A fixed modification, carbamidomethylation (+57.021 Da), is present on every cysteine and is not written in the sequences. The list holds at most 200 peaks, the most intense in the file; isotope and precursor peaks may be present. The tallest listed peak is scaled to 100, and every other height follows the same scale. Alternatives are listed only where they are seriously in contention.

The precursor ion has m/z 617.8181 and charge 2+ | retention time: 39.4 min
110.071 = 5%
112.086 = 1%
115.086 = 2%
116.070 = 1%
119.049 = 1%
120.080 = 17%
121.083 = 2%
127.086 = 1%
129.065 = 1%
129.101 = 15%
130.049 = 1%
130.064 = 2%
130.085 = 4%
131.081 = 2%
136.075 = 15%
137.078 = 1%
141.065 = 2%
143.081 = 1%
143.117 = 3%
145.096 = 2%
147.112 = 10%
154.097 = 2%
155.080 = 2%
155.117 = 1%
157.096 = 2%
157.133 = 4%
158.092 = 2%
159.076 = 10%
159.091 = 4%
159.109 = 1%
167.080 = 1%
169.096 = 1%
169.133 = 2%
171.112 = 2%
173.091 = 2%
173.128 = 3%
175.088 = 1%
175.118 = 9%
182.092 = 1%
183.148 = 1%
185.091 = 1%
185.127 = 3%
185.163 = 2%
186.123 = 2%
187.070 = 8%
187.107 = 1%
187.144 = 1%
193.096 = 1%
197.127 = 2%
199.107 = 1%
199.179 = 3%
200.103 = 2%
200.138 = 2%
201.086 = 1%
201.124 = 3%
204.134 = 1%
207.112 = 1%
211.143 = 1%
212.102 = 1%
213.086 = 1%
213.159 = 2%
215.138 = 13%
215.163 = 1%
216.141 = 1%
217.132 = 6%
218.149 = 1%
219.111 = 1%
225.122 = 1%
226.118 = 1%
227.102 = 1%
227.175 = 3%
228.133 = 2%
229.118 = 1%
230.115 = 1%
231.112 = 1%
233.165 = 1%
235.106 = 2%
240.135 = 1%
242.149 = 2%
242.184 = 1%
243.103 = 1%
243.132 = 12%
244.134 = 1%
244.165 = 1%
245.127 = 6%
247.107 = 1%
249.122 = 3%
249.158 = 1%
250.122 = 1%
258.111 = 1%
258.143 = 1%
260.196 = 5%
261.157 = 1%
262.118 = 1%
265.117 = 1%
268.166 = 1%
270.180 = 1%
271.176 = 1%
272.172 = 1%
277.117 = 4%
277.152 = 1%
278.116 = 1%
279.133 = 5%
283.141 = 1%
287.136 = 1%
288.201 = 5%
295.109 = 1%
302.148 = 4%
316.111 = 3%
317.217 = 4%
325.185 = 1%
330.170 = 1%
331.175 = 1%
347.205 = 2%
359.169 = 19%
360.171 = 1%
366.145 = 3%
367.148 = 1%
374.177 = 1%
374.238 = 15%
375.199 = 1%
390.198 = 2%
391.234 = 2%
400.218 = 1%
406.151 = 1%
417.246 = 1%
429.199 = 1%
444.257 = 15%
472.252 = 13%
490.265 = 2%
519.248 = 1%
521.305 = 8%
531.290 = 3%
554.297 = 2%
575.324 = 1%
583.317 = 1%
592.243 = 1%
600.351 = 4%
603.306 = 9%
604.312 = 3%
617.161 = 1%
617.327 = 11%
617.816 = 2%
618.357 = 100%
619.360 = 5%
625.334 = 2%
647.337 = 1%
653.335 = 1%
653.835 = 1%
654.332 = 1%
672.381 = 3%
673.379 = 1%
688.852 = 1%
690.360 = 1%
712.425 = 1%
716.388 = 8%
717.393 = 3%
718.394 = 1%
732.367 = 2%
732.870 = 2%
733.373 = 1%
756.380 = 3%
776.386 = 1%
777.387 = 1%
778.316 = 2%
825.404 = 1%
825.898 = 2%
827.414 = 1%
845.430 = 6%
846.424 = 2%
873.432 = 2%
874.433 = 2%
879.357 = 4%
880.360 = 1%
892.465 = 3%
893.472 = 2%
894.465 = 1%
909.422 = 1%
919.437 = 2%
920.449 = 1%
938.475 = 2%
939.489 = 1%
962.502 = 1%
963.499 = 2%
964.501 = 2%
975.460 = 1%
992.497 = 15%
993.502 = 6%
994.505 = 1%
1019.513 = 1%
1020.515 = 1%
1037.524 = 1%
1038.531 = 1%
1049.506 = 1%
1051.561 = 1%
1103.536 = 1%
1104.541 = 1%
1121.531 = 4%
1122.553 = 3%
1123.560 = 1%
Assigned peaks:
* 175.118 = y1
* 288.201 = y2
* 417.246 = y3
* 603.306 = y5
* 716.388 = y6
* 845.430 = y7
* 992.497 = y8
* 1121.531 = y9
* 243.132 = b2
* 390.198 = b3
* 158.092 = y1-NH3
* 271.176 = y2-NH3
* 400.218 = y3-NH3
* 827.414 = y7-H2O
* 1103.536 = y9-H2O
* 225.122 = b2-H2O
* 215.138 = a2
* 617.816 = prec 2+
* 316.111 = internal GEE
* 112.086 = Imm-R-NH3
* 120.080 = Imm-F
* 121.083 = Imm-F iso1
* 216.141 = a2 iso1
* 244.134 = b2 iso1
* 604.312 = y5 iso1
* 717.393 = y6 iso1
* 718.394 = y6 iso2
* 993.502 = y8 iso1
* 994.505 = y8 iso2
* 1104.541 = y9-H2O iso1
Best match: IEFEIGEEIR
Conf.: 99%
Modifications: none
Molecular formula: C55H87N13O19
Monoisotopic mass: 1233.6241 Da
Bond coverage: 8 of 9
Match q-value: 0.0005
Measured neutral mass: 1233.622 Da

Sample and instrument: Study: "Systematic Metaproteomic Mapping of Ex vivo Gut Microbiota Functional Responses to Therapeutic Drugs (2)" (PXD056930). Digestion of the proteins employed trypsin. Acquisition details: instrument Orbitrap Exploris 480, fragmentation HCD.